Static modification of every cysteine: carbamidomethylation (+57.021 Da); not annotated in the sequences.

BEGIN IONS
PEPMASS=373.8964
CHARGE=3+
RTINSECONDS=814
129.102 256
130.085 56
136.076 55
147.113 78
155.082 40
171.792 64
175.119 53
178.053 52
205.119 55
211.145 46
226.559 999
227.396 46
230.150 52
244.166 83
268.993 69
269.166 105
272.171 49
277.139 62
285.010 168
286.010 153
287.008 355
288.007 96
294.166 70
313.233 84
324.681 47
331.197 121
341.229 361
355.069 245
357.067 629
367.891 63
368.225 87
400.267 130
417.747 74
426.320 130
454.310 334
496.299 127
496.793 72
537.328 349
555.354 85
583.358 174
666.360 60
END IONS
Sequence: RLALEHRPK
How sure: near certain
PTMs: none | Molecular formula: C49H86N18O12 | Matched intensity: 38% | Bonds covered: 6 of 8 | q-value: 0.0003 | Neutral mass: 1118.667 Da | Stretches of unproven order: R1-A3
Peak identities: y1-18 (129.102) | y1-17 (130.085) | y1 (147.113) | y2 (244.166) | y4^2 (269.166) | a3 (313.233) | y5-18^2 (324.681) | b3 (341.229) | p-18^3 (367.891) | p-17^3 (368.225) | y3 (400.267) | a4 (426.320) | b4 (454.310) | y4 (537.328) | b5 (583.358) | y5 (666.360)

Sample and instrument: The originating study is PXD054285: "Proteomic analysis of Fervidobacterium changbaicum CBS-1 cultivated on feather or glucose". Source organism: Fervidobacterium changbaicum. The sample: strain: CBS-1; genome: CP026721. Proteins were proteolysed with trypsin. The mass spectrometer was Orbitrap Exploris 480.